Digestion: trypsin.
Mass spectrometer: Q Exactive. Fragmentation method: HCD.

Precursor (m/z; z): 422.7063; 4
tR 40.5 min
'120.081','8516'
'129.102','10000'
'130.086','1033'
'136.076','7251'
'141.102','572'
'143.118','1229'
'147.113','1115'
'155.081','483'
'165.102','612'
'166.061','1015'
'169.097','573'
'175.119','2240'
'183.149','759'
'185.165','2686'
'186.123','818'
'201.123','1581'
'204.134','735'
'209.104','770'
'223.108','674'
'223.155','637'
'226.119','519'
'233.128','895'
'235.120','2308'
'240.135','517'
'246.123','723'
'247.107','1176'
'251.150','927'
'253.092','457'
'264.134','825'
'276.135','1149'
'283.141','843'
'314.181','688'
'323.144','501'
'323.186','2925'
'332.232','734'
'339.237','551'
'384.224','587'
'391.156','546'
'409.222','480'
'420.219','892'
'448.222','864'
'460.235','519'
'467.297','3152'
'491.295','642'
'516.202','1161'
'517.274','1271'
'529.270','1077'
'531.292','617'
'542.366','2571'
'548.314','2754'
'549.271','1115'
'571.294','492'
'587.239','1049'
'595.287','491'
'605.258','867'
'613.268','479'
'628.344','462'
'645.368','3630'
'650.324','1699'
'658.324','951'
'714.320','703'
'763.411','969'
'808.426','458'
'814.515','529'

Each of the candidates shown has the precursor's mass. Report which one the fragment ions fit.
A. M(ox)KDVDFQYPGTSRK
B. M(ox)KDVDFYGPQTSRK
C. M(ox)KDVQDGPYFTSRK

A (M(ox)KDVDFQYPGTSRK). Matched b and y ions by option: 8 for A, 4 for B and 3 for C.

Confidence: confident, 99%
Marked peaks:
- y1, 147.113
- y4, 491.295
- y5, 548.314
- y6, 645.368
- y6(2+), 323.186
- y7, 808.426
- b2, 276.135
- b5, 605.258
- y1-18, 129.102
- y1-17, 130.086
- y5-17, 531.292
- y6-17, 628.344
- y6-18(2+), 314.181
- y8-17(2+), 460.235
- immonium F, 120.081
- immonium Y, 136.076